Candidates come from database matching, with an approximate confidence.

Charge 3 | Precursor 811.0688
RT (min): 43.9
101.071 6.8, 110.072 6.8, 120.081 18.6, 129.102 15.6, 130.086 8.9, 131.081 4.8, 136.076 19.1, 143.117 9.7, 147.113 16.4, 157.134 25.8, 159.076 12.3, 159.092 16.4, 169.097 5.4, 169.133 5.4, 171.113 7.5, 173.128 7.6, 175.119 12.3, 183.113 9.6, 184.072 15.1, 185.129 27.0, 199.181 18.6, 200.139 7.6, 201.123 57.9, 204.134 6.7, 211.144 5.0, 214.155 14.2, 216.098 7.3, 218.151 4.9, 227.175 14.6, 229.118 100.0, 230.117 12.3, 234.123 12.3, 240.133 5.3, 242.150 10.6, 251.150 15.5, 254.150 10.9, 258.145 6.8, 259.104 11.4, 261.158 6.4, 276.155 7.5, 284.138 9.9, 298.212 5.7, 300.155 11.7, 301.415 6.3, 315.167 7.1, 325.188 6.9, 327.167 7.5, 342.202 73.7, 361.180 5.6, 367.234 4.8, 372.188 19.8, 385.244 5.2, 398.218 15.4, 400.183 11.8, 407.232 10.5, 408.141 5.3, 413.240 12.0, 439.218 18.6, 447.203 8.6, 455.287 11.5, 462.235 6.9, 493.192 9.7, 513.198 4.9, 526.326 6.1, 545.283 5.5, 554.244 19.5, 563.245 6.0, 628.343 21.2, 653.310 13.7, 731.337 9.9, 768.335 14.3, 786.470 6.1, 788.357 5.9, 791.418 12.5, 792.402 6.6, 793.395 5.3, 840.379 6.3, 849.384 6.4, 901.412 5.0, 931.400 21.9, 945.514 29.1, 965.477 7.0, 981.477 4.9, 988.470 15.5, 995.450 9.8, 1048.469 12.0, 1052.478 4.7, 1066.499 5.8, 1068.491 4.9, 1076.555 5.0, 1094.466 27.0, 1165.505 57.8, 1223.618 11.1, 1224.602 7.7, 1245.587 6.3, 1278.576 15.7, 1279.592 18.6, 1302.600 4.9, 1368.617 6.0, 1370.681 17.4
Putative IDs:
- ALLSAPWYLNHITYGPD[Carbamidomethyl]WEK | less likely, 30%
- ALLSAPWYLNH[Carbamidomethyl]ITYGPDWEK | less likely, 5%
- another sequence or form | more likely than not, 65%
Same sequence; the site is what is uncertain.
Observed mass: 2430.185 Da
Interpreted peaks (best match): 110.07 = imm. H, 129.10 = y1-H2O, 130.09 = y1-NH3, 136.08 = imm. Y, 147.11 = y1, 157.13 = a2, 159.09 = imm. W, 185.13 = b2, 258.15 = y2-H2O, 276.16 = y2, 298.21 = b3, 367.23 = b4-H2O, 385.24 = b4, 462.24 = y3, 731.34 = y5, 788.36 = y6, 988.47 = y15(2+), 1052.48 = y8, 1302.60 = y10

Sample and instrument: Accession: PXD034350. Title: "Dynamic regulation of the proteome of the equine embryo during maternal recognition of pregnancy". Material from Equus caballus was analysed. Proteolysis was carried out with trypsin. Instrument = Q Exactive HF; fragmentation = HCD.